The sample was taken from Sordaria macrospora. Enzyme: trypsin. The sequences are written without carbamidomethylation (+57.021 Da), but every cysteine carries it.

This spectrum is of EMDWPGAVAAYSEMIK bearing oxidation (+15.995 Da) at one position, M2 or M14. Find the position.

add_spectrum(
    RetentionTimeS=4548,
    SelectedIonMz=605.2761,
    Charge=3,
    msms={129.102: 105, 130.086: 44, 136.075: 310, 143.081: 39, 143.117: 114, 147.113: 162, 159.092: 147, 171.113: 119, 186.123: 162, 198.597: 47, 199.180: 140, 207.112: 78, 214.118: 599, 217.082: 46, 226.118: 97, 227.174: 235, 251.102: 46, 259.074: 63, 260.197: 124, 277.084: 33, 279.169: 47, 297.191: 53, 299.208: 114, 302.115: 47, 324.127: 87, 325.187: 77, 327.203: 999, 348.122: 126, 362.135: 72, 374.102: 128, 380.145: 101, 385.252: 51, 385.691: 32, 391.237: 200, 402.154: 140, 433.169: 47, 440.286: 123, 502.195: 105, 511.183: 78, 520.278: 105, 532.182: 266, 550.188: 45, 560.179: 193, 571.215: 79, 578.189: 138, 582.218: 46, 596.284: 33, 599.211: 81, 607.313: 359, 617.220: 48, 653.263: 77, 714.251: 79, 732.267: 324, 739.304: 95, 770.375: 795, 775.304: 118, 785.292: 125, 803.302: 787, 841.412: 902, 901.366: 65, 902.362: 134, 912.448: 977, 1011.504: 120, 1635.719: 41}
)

It is M2, and not M14, that fits y6 at 770.375, y7 at 841.412 and y8 at 912.448. Site: M2. Peptide: EM(ox)DWPGAVAAYSEMIK.

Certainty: 0.99
Matched peaks:
| m/z | ion |
|---|---|
| 912.448 | y8 |
| 841.412 | y7 |
| 770.375 | y6 |
| 803.302 | b7 |
| 607.313 | y5 |
| 732.267 | b6 |
| 136.075 | immonium Y |
| 391.237 | y3 |
| 560.179 | b4-H2O |
| 147.113 | y1 |
| 159.092 | immonium W |
| 578.189 | b4 |
| 902.362 | b8 |
| 374.102 | b3-H2O |
| 348.122 | SEM internal |
| 785.292 | b7-H2O |
| 260.197 | y2 |
| 1011.504 | y9 |
| 171.113 | AV internal |
| 775.304 | a7 |
| 143.117 | AV-CO internal |
| 129.102 | y1-H2O |
| 520.278 | y4 |
| 380.145 | YSE internal |
| 226.118 | PGA internal |
| 739.304 | b7-CH4SO |
| 714.251 | b6-H2O |
| 511.183 | YSEM internal |
| 325.187 | PGAV internal |
| 362.135 | YSE-H2O internal |
| 259.074 | b2-H2O |
| 302.115 | DW internal |
| 217.082 | SE internal |
| 251.102 | YS internal |
| 130.086 | y1-NH3 |
| 143.081 | AA internal |
| 277.084 | b2 |
| 385.691 | y6 2+ |